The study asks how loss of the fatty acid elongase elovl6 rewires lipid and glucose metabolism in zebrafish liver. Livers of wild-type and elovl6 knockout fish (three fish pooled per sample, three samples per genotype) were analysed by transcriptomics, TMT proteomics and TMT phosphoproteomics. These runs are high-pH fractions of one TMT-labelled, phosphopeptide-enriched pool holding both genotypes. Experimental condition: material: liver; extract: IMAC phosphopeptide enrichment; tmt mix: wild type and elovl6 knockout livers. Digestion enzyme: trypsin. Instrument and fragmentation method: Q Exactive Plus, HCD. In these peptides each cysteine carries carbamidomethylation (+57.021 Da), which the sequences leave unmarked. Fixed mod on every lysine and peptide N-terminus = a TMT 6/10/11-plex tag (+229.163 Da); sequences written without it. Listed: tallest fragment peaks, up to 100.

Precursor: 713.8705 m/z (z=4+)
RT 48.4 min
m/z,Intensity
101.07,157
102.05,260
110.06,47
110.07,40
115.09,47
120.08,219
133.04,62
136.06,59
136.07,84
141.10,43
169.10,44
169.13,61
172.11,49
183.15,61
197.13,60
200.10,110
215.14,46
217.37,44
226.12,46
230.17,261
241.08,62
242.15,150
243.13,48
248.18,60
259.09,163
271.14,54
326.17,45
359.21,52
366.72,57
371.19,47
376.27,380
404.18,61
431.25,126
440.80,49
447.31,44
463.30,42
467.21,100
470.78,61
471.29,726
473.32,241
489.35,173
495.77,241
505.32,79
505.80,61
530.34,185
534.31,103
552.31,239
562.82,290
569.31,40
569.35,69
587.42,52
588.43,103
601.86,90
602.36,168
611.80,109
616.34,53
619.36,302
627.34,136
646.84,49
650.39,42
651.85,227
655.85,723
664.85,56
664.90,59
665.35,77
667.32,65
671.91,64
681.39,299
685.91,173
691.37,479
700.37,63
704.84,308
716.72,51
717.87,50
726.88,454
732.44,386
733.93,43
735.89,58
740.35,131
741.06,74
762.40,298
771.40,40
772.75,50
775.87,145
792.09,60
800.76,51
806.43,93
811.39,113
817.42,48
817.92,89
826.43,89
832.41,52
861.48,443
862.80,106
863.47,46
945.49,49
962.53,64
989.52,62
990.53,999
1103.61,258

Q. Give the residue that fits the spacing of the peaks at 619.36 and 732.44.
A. The gap comes to 113.08. The residue that fits is leucine or isoleucine (L/I), residue mass 113.08.

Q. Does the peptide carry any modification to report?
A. Yes, specifically phosphorylation on S16.

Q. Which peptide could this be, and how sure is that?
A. ELFIEEIQAAAGEGGS[Phospho]PSARPGK
Estimated probability: 0.98

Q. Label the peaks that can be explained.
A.
  101.07 immonium Q
  102.05 immonium E
  120.08 immonium F
  172.11 internal QA-CO
  200.10 internal QA
  215.14 internal IE-CO
  230.17 tag ion
  241.08 internal EE-H2O
  242.15 internal IQ
  243.13 internal IE
  259.09 internal EE
  271.14 internal QAA
  359.21 b(1)
  371.19 internal EIQ
  376.27 y(1)
  471.29 y(7)++
  505.80 y(8)-H3PO4++
  530.34 y(3)
  534.31 y(9)-H3PO4++
  562.82 y(10)-H3PO4++
  611.80 y(10)++
  619.36 b(3)
  627.34 y(11)-H3PO4++
  655.85 y(12)-H3PO4++
  667.32 y(11)-H2O++
  691.37 y(13)-H3PO4++
  704.84 y(12)++
  726.88 y(14)-H3PO4++
  732.44 b(4)
  740.35 y(13)++
  762.40 y(15)-H3PO4++
  775.87 y(14)++
  811.39 y(15)++
  826.43 y(16)-H3PO4++
  861.48 b(5)
  962.53 a(6)
  990.53 b(6)
  1103.61 b(7)